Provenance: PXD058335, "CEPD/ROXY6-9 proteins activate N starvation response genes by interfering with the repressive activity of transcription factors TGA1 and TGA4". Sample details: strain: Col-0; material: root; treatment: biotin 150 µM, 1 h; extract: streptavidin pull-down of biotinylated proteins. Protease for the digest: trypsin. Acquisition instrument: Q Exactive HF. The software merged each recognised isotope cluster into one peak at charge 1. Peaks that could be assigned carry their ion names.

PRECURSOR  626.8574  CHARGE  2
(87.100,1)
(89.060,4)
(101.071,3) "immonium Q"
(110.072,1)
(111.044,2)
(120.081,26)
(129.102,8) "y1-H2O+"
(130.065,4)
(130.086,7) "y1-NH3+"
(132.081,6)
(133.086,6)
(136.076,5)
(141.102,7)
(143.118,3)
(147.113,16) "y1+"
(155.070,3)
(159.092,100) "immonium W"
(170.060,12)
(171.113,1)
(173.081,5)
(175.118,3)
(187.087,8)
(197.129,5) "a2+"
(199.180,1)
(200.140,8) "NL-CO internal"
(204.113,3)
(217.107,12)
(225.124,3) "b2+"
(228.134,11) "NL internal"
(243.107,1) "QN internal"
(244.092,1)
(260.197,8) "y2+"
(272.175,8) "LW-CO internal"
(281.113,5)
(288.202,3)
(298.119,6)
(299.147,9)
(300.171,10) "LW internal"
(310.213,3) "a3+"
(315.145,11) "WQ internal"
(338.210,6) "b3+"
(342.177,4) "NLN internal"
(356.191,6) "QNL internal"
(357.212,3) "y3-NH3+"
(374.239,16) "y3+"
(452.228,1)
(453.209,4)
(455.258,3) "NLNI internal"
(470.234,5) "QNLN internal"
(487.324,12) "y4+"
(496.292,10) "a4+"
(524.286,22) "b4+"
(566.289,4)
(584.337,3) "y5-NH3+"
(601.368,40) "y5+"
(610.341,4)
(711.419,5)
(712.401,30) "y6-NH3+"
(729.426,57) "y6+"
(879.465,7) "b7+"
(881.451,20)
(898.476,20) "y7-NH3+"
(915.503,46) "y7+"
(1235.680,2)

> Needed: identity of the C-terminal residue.
Lysine [K].

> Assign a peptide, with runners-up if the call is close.
1. (pyro)-QLLWQNLNIK [99%]

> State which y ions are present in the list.
y1, y2, y3, y4, y5, y6 and y7.

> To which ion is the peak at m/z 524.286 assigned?
The ion observed at m/z 524.286 is b4+. It represents the first 4 residues (QLLW), charge 1+.